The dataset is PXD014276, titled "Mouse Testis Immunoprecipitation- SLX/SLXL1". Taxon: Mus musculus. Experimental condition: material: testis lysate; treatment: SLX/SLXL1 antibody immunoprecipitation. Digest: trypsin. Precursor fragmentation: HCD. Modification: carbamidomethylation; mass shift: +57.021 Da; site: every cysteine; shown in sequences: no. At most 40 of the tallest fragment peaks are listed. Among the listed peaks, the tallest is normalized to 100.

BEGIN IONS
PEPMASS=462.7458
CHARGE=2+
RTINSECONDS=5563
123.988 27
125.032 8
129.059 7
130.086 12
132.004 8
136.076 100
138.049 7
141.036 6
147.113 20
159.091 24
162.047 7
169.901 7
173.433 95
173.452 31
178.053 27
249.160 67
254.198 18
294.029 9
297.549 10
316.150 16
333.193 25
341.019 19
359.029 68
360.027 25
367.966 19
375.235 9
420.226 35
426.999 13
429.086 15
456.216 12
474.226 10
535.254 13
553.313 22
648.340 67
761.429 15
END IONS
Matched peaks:
147.113	y1 +K
333.193	y2 +W
420.226	y3 +S
535.254	y4 +D
648.340	y5 +L
761.429	y6 +I
130.086	y1-NH3
249.160	a2
316.150	int(LDS)
136.076	Imm-Y
159.091	Imm-W
Interpretation: YILDSWK [very high]
Chemical formula: C45H65N9O12
Mass error: +1.9 ppm
Protein: Immunity related GTPase cinema (Irgc, D3Z720)
Position in protein: 449-455
Taxon: Mus musculus
Precursor neutral mass: 923.477 Da
Residues whose order the peaks leave open: none